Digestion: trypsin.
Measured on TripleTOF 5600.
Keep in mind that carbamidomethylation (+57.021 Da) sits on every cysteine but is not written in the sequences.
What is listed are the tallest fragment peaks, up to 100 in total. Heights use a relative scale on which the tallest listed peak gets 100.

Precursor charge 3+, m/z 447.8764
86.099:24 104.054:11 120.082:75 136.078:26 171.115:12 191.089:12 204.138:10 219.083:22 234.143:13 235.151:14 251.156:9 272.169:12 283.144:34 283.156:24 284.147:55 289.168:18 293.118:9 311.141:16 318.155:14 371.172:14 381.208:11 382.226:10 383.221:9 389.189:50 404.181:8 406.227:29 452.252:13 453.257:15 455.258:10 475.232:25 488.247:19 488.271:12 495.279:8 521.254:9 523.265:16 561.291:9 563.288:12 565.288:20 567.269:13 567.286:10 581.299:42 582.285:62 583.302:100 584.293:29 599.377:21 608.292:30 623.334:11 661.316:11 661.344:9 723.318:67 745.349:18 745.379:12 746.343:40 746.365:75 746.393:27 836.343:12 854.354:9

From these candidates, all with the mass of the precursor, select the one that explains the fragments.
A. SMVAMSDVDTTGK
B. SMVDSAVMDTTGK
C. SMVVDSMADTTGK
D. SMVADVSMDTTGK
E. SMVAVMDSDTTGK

Result: E, SMVAVMDSDTTGK. Counting the matched b and y ions gives 4 for A, 3 for B, 3 for C, 4 for D and 8 for E.

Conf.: 0.99
Labelled peaks: 104.054 imm. M; 219.083 b2; 371.172 b4-H2O; 389.189 b4; 406.227 y4; 488.247 b5; 521.254 y5; 608.292 y6; 723.318 y7; 836.343 y8-H2O; 854.354 y8